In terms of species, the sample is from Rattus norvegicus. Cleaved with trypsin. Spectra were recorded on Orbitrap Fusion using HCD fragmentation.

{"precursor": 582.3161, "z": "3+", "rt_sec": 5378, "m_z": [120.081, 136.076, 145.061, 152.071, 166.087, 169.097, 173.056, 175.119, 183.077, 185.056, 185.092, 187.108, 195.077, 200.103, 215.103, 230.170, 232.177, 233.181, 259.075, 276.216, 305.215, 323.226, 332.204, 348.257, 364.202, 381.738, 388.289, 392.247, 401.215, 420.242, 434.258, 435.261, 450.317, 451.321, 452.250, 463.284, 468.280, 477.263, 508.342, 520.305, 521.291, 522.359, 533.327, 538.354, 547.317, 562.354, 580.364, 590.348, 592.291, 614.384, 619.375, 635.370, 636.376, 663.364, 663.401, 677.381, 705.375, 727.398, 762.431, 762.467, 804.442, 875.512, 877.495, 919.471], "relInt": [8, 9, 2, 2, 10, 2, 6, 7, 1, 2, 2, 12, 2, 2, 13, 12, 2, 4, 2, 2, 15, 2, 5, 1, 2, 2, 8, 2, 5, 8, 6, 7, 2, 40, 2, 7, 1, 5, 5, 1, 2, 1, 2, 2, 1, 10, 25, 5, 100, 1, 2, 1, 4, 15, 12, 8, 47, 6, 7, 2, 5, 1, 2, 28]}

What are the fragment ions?
451.321 y(1) | 580.364 y(2) | 727.398 y(3) | 364.202 y(3)^2+ | 420.242 b(1) | 477.263 b(2) | 592.291 b(3) | 705.375 b(4) | 804.442 b(5) | 919.471 b(6) | 562.354 y(2)-H2O | 663.401 y(3)-CH4SO | 332.204 y(3)-CH4SO^2+ | 762.467 y(4)-CH4SO | 877.495 y(5)-CH4SO | 392.247 a(1) | 677.381 a(4) | 145.061 internal-GD-CO | 173.056 internal-GD | 187.108 internal-VD-CO | 215.103 internal-VD | 305.215 whole tag

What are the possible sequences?
(tmtpro)-DGDIVDVM(ox)EK(tmtpro), confident